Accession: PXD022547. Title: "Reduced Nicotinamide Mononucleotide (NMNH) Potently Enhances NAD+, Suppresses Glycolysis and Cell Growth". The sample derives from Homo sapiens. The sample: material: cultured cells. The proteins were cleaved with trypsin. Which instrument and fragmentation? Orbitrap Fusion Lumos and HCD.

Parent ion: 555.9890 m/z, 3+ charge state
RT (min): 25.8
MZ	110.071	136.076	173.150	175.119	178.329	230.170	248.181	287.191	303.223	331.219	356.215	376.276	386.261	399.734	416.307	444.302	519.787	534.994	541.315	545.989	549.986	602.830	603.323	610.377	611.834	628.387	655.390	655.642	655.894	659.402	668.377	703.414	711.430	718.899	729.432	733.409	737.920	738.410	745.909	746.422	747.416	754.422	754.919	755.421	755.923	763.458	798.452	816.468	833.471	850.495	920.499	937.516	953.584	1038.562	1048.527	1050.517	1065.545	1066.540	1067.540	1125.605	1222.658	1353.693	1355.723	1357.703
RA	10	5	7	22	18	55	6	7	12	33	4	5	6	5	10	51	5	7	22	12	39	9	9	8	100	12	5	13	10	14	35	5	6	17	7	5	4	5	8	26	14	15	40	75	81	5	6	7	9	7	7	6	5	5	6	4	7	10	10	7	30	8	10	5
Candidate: [TMT6plex]-TLPSTSSSGSK[TMT6plex]R (confidence 99%)
Modified residues: a TMT 6/10/11-plex tag on the N-terminus and a TMT 6/10/11-plex tag on K11
Calculated monoisotopic mass: 1664.9463 Da
Measured neutral mass: 1664.945 Da
Order taken from the database: S8-K11
Annotated peaks: {"y10++": 611.834, "cleaved tag": 230.170, "b2": 444.302, "prec-H2O+++": 549.986, "y11++": 668.377, "b1": 331.219, "y10": 1222.658, "b11++": 746.422, "y1": 175.119, "y4-NH3": 659.402, "a1": 303.223, "b4": 628.387, "a2": 416.307, "y10-H2O++": 602.830, "y10-NH3++": 603.323, "y6-NH3": 833.471, "b4-H2O": 610.377, "b5": 729.432, "y7-NH3": 920.499, "y9": 1125.605, "y6": 850.495, "b6": 816.468, "b6-H2O": 798.452, "y7": 937.516, "b5-H2O": 711.430, "y5": 763.458, "y8": 1038.562, "y8++": 519.787, "b11-NH3++": 737.920}